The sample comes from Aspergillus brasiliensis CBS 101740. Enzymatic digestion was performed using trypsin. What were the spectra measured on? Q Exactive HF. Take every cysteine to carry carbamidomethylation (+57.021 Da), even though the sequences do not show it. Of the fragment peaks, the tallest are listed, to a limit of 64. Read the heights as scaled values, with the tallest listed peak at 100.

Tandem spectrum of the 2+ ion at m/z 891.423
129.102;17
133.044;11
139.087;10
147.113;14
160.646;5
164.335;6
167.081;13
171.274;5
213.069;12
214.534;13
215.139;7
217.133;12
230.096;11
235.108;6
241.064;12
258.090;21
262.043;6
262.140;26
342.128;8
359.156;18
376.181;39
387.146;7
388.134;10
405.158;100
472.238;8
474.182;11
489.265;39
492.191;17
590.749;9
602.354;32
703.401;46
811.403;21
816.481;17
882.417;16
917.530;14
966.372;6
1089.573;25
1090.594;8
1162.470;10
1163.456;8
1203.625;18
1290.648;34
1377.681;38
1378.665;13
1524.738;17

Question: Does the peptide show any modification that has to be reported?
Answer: No.

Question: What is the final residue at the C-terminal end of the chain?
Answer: Lysine, symbol K.

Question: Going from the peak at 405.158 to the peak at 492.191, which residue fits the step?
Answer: The spacing of 87.033 matches serine (S), whose residue mass is 87.032.

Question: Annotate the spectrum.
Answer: 147.11 y(1) +K; 262.14 y(2) +D; 376.18 y(3) +N; 489.27 y(4) +L; 602.35 y(5) +L; 703.40 y(6) +T; 816.48 y(7) +I; 917.53 y(8) +T; 1089.57 y(10) +GD; 1203.63 y(11) +N; 1290.65 y(12) +S; 1377.68 y(13) +S; 1524.74 y(14) +F; 811.40 y(15)²⁺ +P; 258.09 b(2) +CP; 405.16 b(3) +F; 492.19 b(4) +S; 966.37 b(9); 129.10 y(1)-H2O; 359.16 y(3)-NH3; 472.24 y(4)-NH3; 387.15 b(3)-H2O; 474.18 b(4)-H2O; 1162.47 b(11)-H2O; 1163.46 b(11)-NH3; 133.04 a(1); 230.10 a(2); 882.42 precursor-H2O²⁺; 215.14 int TI; 235.11 int FS

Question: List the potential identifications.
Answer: CPFSSNGDTITLLNDK
Conf.: 99%

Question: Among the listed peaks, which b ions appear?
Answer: b2, b3, b4 and b9.

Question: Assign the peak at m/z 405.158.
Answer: The ion observed at m/z 405.158 is b(3). It represents the first 3 residues (CPF), charge 1+.

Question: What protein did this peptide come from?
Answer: LTD domain-containing protein (ASPBRDRAFT_61553, A0A1L9V2F2), residues 322 to 337.